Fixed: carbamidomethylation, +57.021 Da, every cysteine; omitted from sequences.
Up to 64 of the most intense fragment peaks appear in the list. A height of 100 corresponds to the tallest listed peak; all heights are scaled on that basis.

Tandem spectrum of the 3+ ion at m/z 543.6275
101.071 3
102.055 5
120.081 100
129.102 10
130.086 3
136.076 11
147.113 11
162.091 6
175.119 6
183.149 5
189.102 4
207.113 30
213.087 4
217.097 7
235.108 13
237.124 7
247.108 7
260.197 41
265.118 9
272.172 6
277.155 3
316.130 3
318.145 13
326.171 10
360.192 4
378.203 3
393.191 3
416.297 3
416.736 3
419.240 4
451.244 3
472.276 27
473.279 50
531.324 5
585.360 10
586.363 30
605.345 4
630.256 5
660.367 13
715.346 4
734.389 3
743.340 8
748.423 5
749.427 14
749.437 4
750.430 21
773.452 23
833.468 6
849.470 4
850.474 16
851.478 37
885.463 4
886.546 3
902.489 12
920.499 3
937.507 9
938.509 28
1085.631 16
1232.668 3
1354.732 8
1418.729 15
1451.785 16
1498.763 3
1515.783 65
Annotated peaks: 175.119 -> y1+ +R; 416.297 -> y3+ +KI; 531.324 -> y4+ +D; 660.367 -> y5+ +E; 773.452 -> y6+ +L; 1232.668 -> y10+; 1418.729 -> y12+ +GE; 1515.783 -> y13+ +P; 743.340 -> b7+; 1354.732 -> y12-CH4SO+; 1451.785 -> y13-CH4SO+; 1498.763 -> y13-NH3+; 183.149 -> a2+; 715.346 -> a7+; 101.071 -> immonium Q; 102.055 -> immonium E
Best candidate: LPGEAM[Oxidation]QILEDKIR
Confidence: 98%
Modifications: oxidation on M6
Molecular formula: C70H121N19O23S
Share of listed intensity explained: 23%
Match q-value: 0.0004

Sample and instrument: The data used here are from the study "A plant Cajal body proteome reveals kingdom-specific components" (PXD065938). The specimen is from Nicotiana benthamiana. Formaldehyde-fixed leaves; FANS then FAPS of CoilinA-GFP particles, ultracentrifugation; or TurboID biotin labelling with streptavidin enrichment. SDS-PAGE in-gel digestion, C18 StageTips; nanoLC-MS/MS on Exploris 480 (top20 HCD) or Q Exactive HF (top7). Sample conditions: material: leaf nuclear fractions and isolated Cajal bodies; extract: fluorescence-activated sorted nuclei and particles, crosslink reversed; method: label-free, Orbitrap Exploris 480, top20 HCD; pooled peak list. Proteolytic enzyme: trypsin. Fragments with a clear isotope pattern were recalculated as singly charged ions.